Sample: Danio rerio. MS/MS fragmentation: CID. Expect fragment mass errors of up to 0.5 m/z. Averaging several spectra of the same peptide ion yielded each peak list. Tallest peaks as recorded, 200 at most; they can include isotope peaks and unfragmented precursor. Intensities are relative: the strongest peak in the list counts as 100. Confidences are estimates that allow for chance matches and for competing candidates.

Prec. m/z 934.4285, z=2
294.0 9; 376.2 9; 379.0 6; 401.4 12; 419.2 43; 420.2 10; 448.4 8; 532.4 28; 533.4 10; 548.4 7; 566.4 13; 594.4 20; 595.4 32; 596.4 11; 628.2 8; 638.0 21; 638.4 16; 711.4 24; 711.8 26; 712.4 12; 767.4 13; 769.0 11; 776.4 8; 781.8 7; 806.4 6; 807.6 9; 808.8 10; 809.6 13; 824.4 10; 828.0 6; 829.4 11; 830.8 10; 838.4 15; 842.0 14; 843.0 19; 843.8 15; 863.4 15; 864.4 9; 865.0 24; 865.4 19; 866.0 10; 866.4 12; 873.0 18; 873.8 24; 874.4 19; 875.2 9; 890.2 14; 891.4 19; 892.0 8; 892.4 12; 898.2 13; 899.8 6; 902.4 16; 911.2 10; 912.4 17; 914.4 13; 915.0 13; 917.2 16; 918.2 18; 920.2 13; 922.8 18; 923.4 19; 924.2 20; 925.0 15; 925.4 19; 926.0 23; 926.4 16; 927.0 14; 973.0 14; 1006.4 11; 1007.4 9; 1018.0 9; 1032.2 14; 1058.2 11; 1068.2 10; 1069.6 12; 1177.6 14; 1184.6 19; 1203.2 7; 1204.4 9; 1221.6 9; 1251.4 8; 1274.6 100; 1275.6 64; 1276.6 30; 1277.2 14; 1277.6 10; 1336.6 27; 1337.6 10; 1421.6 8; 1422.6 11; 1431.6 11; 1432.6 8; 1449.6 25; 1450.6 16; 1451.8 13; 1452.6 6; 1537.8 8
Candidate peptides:
  ALFDFPGNDDEDLPFR - near certain
Elemental formula: C85H118N20O28
Residues the ladder does not order: A1-F3, G7-N8, P14-R16
Ions assigned:
1274.6	y11
1275.6	y11 13C
419.2	y3
532.4	y4
1336.6	b12
1449.6	b13
711.4	y12++
638.0	y11++
594.4	b5
891.4	y7
874.4	y7-NH3
1450.6	b13 13C
1177.6	y10
566.4	a5
769.0	y13++
1431.6	b13-H2O
1006.4	y8
533.4	y4 13C
420.2	y3 13C
1337.6	b12 13C
1221.6	b11
776.4	y6
1421.6	y12